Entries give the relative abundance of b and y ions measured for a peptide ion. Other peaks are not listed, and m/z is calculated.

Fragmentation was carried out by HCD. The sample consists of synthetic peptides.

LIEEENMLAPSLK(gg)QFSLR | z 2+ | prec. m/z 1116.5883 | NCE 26
<peaks>
1618.873 3 y13,
1504.830 3 y12,
1373.790 13 y11,
1260.706 33 y10,
1189.669 100 y9,
1060.046 3 y17(2+),
1043.508 14 b9,
972.471 11 b8,
938.983 2 y15(2+),
892.500 6 y6,
859.387 17 b7,
728.346 5 b6,
650.362 6 y5,
614.303 5 b5,
522.303 5 y4,
485.261 5 b4,
375.235 5 y3,
356.218 3 b3,
288.203 3 y2,
227.175 3 b2,
175.119 5 y1
</peaks>

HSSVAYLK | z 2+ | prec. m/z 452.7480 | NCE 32
<peaks>
767.430 37 y7,
758.383 9 b7,
680.398 15 y6,
645.299 45 b6,
494.297 10 y4,
482.236 48 b5,
423.260 12 y3,
411.199 6 b4,
312.130 5 b3,
260.197 43 y2,
225.098 36 b2,
147.113 100 y1
</peaks>

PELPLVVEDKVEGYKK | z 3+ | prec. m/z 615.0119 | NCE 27
<peaks>
1293.705 3 y11,
1194.636 5 y10,
1095.568 6 y9,
992.530 3 b9,
966.525 8 y8,
877.503 3 b8,
873.488 23 y15(2+),
851.499 2 y7,
848.961 5 b15(2+),
808.967 47 y14(2+),
752.424 100 y13(2+),
748.460 10 b7,
723.404 8 y6,
703.898 5 y12(2+),
674.872 2 b12(2+),
649.392 12 b6,
647.356 9 y11(2+),
624.335 6 y5,
610.350 3 b11(2+),
597.822 7 y10(2+),
550.324 6 b5,
548.288 4 y9(2+),
495.293 7 y4,
483.766 6 y8(2+),
438.271 4 y3,
437.239 2 b4,
426.253 4 y7(2+),
362.205 3 y6(2+),
340.187 33 b3,
275.208 4 y2,
227.103 57 b2,
147.113 18 y1
</peaks>

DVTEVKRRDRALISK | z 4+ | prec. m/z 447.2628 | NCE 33
<peaks>
671.425 2 y11(2+),
557.672 4 y14(3+),
547.313 6 b14(3+),
524.650 100 y13(3+),
518.302 5 b13(3+),
490.967 8 y12(3+),
480.607 2 b12(3+),
447.953 6 y11(3+),
344.229 1 y6(2+),
234.145 5 y2,
215.103 8 b2,
147.113 8 y1
</peaks>

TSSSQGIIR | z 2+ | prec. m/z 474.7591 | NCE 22
<peaks>
847.463 11 y8,
774.399 3 b8,
760.431 100 y7,
673.399 28 y6,
661.315 3 b7,
586.367 20 y5,
491.210 5 b5,
458.309 37 y4,
424.235 13 y8(2+),
401.287 3 y3,
380.719 14 y7(2+),
363.151 3 b4,
337.203 2 y6(2+),
293.687 3 y5(2+),
288.203 13 y2,
276.119 3 b3,
189.087 58 b2,
175.119 10 y1
</peaks>

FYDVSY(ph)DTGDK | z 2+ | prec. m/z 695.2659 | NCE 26
<peaks>
1242.456 12 y10,
1079.393 100 y9,
964.366 37 y8,
865.298 61 y7,
778.266 10 y6,
621.732 12 y10(2+),
535.236 2 y5,
525.234 3 b4,
426.166 45 b3,
420.209 8 y4,
311.139 27 b2,
262.140 2 y2,
147.113 8 y1
</peaks>

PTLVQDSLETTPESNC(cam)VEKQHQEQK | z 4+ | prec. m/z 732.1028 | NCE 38
<peaks>
1153.596 19 y9,
1054.528 37 y8,
983.504 20 b9,
925.485 26 y7,
921.426 9 y15(2+),
870.902 80 y14(2+),
854.462 19 b8,
822.376 20 y13(2+),
797.390 19 y6,
757.854 41 y12(2+),
741.378 33 b7,
669.331 65 y5,
654.346 57 b6,
539.319 28 b5,
532.273 33 y4,
411.260 63 b4,
404.214 24 y3,
312.192 61 b3,
275.171 20 y2,
199.108 100 b2,
147.113 30 y1
</peaks>

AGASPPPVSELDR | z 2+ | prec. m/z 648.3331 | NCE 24
<peaks>
1096.563 1 y10,
1009.531 19 y9,
912.479 12 y8,
815.426 3 y7,
619.305 1 y5,
548.785 11 y10(2+),
505.269 100 y9(2+),
456.743 6 y8(2+),
408.217 1 y7(2+),
384.188 4 b5,
287.135 10 b4,
200.103 3 b3
</peaks>

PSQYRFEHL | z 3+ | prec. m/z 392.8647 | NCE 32
<peaks>
992.495 4 y7,
908.426 46 b7,
864.436 63 y6,
779.383 6 b6,
701.373 18 y5,
632.315 9 b5,
545.272 17 y4,
540.267 91 y8(2+),
523.246 4 b8(2+),
496.751 19 y7(2+),
454.717 19 b7(2+),
432.722 11 y6(2+),
398.203 10 y3,
390.195 4 b6(2+),
316.661 11 b5(2+),
313.151 8 b3,
269.161 100 y2,
185.092 21 b2,
132.102 51 y1
</peaks>

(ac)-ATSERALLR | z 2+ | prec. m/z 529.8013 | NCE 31
<peaks>
884.484 75 b8,
771.400 41 b7,
658.315 13 b6,
587.278 13 b5,
473.277 4 y8(2+),
472.324 28 y4,
422.754 5 y7(2+),
401.287 10 y3,
379.238 5 y6(2+),
314.716 65 y5(2+),
302.135 4 b3,
288.203 12 y2,
215.103 15 b2,
175.119 100 y1
</peaks>

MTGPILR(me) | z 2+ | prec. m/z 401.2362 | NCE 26
<peaks>
670.425 56 y6,
569.377 100 y5,
512.355 20 y4,
415.303 8 y3,
335.716 3 y6(2+),
302.219 9 y2,
285.192 7 y5(2+),
256.681 20 y4(2+),
233.095 19 b2,
189.135 9 y1
</peaks>

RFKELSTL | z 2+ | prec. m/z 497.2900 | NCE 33
<peaks>
862.478 21 b7,
837.472 2 y7,
761.430 64 b6,
690.403 2 y6,
674.398 92 b5,
562.308 23 y5,
561.314 100 b4,
433.266 6 y4,
432.272 27 b3,
431.743 29 b7(2+),
381.219 24 b6(2+),
337.703 29 b5(2+),
320.182 8 y3,
304.177 14 b2,
281.161 9 b4(2+),
233.150 98 y2,
132.102 51 y1
</peaks>

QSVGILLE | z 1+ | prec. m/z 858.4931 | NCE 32
<peaks>
598.356 39 b6,
485.272 63 b5,
372.188 100 b4,
315.166 41 b3,
261.145 76 y2,
216.098 83 b2,
148.060 27 y1
</peaks>

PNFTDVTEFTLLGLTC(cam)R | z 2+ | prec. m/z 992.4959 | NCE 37
<peaks>
1772.889 4 y15,
1625.820 10 y14,
1524.773 12 y13,
1409.746 19 y12,
1310.677 43 y11,
1209.630 19 y10,
1080.587 28 y9,
933.519 21 y8,
832.471 12 y7,
719.387 15 y6,
674.314 2 b6,
606.303 26 y5,
575.246 26 b5,
549.281 6 y4,
460.219 7 b4,
436.197 9 y3,
359.171 26 b3,
335.150 5 y2,
212.103 100 b2,
175.119 15 y1
</peaks>